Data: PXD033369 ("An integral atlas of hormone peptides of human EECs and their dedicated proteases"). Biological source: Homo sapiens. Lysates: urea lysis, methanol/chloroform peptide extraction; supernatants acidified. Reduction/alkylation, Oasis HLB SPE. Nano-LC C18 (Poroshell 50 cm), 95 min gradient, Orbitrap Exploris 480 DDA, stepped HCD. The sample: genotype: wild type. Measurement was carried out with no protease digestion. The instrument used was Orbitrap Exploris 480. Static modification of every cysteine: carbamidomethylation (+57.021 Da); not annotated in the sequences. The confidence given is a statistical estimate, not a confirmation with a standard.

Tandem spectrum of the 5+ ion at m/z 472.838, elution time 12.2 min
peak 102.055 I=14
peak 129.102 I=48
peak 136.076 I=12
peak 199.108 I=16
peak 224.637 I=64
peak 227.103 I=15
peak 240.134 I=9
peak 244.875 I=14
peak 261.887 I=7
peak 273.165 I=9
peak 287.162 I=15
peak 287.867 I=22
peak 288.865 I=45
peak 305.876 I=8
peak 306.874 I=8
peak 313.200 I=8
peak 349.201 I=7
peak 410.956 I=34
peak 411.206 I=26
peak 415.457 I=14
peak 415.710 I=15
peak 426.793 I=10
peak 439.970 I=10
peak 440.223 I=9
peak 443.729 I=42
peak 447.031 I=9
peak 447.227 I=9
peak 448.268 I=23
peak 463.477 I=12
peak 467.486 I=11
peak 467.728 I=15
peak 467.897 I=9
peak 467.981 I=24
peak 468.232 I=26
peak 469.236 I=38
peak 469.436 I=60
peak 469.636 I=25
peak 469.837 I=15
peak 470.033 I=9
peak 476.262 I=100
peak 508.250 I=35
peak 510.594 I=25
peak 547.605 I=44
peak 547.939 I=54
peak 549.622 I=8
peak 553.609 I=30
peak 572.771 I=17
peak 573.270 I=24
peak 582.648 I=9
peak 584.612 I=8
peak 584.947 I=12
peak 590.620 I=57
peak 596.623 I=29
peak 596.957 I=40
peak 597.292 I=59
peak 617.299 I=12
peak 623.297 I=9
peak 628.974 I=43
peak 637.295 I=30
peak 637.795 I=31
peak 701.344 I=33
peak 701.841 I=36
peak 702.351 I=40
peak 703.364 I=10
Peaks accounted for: {"102.055": "imm(E)", "136.076": "imm(Y)", "227.103": "y2-18", "287.162": "b5^2", "313.200": "b3", "443.729": "y8^2", "448.268": "a4", "467.897": "y12^3", "469.236": "precursor-18^5", "469.436": "precursor-17^5", "469.636": "precursor-17^5+i", "469.837": "precursor-17^5+2i", "470.033": "precursor-17^5+3i", "476.262": "b4", "508.250": "y9^2", "510.594": "y13^3", "553.609": "y14^3", "572.771": "y10^2", "573.270": "y10^2+i", "596.623": "y15^3", "596.957": "y15^3+i", "597.292": "y15^3+2i", "628.974": "y16^3", "637.295": "y11^2", "637.795": "y11^2+i", "701.344": "y12^2", "701.841": "y12^2+i"}
Interpretation: VRGYPEEKKEEEGSANRRPE, near certain
Modified residues: none; Chemical formula: C98H158N32O36; Matched intensity: 52%; Backbone bonds with an ion: 10 of 19; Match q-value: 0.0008; Source protein: Chromogranin-A (CHGA, P10645); Taxon: Homo sapiens; Neutral mass: 2359.154 Da; Order not shown by the fragments: V1-G3, G13-E20